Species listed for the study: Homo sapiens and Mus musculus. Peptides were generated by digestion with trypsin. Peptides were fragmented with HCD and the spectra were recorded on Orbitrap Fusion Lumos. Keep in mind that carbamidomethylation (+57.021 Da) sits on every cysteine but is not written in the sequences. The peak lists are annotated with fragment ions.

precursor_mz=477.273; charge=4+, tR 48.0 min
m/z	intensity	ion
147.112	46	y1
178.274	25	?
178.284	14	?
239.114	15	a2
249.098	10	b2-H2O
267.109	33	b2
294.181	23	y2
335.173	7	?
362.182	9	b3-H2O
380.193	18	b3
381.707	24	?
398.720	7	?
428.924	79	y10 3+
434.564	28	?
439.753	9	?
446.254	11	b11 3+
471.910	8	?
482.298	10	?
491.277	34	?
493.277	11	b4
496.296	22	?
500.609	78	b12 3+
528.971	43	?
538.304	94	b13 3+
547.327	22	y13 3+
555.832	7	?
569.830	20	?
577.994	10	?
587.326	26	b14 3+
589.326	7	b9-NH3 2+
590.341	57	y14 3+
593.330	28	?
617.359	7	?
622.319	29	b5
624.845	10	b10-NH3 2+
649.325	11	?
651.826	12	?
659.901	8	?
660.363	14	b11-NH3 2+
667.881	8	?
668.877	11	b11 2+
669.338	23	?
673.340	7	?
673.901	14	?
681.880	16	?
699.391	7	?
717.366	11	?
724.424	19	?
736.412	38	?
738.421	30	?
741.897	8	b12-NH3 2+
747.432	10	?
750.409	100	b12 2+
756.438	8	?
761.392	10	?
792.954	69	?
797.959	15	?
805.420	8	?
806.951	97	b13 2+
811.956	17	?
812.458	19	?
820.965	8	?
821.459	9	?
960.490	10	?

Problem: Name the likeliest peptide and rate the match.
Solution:
  HELIEFRRIAAYLFK 99%

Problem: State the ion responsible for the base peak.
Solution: Ion b12 2+ is the peak at m/z 750.409: the first 12 residues (HELIEFRRIAAY), charge 2+.